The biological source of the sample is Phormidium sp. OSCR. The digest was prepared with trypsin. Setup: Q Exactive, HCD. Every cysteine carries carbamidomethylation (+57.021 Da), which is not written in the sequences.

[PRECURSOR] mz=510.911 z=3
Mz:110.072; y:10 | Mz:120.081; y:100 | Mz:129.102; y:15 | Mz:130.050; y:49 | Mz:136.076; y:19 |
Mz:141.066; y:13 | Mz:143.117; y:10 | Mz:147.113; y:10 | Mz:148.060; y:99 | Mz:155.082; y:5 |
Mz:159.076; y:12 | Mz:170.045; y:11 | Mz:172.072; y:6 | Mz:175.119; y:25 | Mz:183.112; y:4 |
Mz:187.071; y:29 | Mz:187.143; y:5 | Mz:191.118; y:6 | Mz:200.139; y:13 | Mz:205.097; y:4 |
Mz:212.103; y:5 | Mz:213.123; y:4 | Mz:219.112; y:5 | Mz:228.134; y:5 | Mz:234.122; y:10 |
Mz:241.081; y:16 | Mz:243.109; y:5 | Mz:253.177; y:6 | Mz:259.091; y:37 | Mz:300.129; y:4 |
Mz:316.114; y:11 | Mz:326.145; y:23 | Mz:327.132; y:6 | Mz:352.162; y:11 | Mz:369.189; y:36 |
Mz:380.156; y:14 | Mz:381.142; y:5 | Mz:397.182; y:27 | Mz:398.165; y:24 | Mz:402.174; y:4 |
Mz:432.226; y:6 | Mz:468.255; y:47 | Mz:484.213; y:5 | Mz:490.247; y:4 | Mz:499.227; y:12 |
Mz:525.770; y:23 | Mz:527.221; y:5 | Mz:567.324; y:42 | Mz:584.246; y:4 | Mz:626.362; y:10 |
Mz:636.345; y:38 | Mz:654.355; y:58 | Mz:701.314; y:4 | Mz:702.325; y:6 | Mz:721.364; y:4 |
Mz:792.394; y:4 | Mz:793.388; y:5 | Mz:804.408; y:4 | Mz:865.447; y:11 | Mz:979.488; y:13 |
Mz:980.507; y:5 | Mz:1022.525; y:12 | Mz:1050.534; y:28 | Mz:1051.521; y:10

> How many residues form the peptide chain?
A total of 15 residues.

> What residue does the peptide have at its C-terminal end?
E = glutamate.

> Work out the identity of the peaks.
y1	148.060
b3	369.189
b4	468.255
b5	567.324
b6	654.355
b9	865.447
b10	979.488
b10^2+	490.247
b11	1050.534
b11^2+	525.770
y1-18	130.050
y2-18	259.091
y3-18	316.114
b3-17	352.162
b6-18	636.345
a6	626.362
internal PG	155.082
internal GE-28	159.076
internal GN	172.072
internal GE	187.071
internal AF-28	191.118
internal FG	205.097
internal PGG	212.103
internal AF	219.112
internal GNA	243.109
internal GGNA	300.129
internal PGGN	326.145
internal PGGNA	397.182
immonium F	120.081

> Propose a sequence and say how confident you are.
RPDVVSPGGNAFGEE
Match confidence: confident
Other possibilities: none

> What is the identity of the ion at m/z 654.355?
The ion at m/z 654.355 is b6, corresponding to the first 6 residues (RPDVVS), charge 1+.

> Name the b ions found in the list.
b3, b4, b5, b6, b9, b10 and b11.